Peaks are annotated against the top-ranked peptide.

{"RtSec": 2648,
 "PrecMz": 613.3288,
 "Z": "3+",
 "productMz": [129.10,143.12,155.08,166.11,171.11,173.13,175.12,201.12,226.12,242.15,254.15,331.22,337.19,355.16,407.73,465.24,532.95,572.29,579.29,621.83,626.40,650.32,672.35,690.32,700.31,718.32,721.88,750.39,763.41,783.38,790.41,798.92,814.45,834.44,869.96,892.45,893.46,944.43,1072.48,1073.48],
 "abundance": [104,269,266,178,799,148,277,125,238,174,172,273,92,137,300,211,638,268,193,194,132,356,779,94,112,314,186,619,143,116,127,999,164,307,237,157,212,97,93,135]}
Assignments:
143.12,a2
155.08,int PG
166.11,y2^2
171.11,b2
173.13,int VT-28
175.12,y1
201.12,int VT
226.12,int APG
242.15,b3
254.15,int PGV
331.22,y2
407.73,y7^2
465.24,y8^2
532.95,y15^3
572.29,y10^2
621.83,y11^2
672.35,y12^2
721.88,y13^2
750.39,y14^2
790.41,y15-17^2
798.92,y15^2
814.45,y7
834.44,y16^2
869.96,y17^2
First choice: VAAPGVTVVDDGTIPDRR
Match confidence: firm
Modifications: none
Precursor error: -2.6 ppm
Explained intensity: 76%
Bonds covered: 12 of 17
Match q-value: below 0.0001
Protein match: Metalloprotease TldD (Pden_4322, A1BA42)
Protein positions: 286-303
Species: Paracoccus denitrificans
Observed mass: 1836.965 Da
Order not shown by the fragments: V9-D10, G12-D16

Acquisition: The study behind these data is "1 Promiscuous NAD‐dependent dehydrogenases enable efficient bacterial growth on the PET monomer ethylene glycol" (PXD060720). Sample: Paracoccus denitrificans SD1. Cleavage enzyme: trypsin. Fragmentation: HCD; instrument: Orbitrap Exploris 480.